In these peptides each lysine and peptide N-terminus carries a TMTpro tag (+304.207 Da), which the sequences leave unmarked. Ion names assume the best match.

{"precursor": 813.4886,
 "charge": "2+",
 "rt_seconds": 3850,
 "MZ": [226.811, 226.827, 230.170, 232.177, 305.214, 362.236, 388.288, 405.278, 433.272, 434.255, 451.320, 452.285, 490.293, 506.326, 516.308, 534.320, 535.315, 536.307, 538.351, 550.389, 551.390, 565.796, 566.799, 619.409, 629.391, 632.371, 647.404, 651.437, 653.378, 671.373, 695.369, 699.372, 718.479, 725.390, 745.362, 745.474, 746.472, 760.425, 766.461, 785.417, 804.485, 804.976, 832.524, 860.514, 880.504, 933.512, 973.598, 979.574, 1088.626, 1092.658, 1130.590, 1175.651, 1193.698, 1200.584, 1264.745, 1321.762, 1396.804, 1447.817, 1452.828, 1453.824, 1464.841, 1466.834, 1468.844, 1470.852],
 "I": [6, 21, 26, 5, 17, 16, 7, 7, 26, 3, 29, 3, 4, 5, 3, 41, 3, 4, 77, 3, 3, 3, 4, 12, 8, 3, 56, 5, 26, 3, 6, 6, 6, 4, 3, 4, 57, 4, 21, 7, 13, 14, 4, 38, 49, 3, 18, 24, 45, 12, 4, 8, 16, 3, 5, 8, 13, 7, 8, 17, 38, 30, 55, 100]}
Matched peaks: y(1) +K at 451.32; y(2) +S at 538.35; y(3) +D at 653.38; y(4) +L at 766.46; y(5) +N at 880.50; y(6) +V at 979.57; y(6)^2 at 490.29; y(7) +L at 1092.66; y(8) +T at 1193.70; y(9) +A at 1264.75; b(1) +G at 362.24; b(2) +A at 433.27; b(3) +T at 534.32; b(4) +L at 647.40; b(5) +V at 746.47; b(6) +N at 860.51; b(7) +L at 973.60; b(8) +D at 1088.63; b(9) +S at 1175.65; b(3)-18 at 516.31; b(4)-18 at 629.39; a(2) at 405.28; a(3) at 506.33; a(4) at 619.41; a(5) at 718.48; a(6) at 832.52; precursor-18^2 at 804.49; precursor-17^2 at 804.98; tag ion at 305.21
Best match: GATLVNLDSK (secure, 99%)
Mods: only the fixed ones; Calculated monoisotopic mass: 1624.9645 Da; Mass error: -1.1 ppm; Cleavages seen: 9 of 9; Order not fixed by the main ion series: none
Further peaks fit a co-eluting peptide: QAQQGGQQMPAVGVVTVK, charge 3, m/z 812.13; its peaks: y(2) at 550.39; b(3) at 632.37; y(3) at 651.44; b(4) at 760.43; b(8) at 1130.59

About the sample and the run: Peptides were generated by digestion with trypsin. Measurements were performed with Orbitrap Fusion Lumos as the instrument.